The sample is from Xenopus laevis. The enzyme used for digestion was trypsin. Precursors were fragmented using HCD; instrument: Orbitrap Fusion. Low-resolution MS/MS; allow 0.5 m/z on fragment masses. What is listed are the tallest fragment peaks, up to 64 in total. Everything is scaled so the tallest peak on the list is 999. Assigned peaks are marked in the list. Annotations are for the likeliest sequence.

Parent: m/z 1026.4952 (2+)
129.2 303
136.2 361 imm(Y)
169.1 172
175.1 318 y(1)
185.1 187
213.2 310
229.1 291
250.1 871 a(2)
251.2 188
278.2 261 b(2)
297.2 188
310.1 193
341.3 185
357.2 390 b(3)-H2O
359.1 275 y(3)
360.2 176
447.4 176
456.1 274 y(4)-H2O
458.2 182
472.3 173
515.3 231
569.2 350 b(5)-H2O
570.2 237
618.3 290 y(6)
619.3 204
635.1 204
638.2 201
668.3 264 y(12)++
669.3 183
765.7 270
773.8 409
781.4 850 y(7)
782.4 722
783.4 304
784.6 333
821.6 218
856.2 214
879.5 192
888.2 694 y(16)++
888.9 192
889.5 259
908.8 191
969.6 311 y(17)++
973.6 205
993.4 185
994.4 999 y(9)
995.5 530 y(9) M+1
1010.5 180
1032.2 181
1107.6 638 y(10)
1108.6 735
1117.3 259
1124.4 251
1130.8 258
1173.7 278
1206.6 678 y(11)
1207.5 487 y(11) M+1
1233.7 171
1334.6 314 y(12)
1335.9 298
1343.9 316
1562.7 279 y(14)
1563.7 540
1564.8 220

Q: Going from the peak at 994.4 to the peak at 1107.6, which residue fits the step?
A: The match is leucine or isoleucine (L/I): gap 113.2, residue mass 113.1.

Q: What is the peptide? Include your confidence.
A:
1) NYPDPMQVINVYGSDALR (firm)

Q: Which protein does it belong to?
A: Isoleucine--tRNA ligase, cytoplasmic (iars1.S, Q6P284), residues 607 to 624 (not unique: other genes encoding it, 1).

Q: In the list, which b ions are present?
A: b2.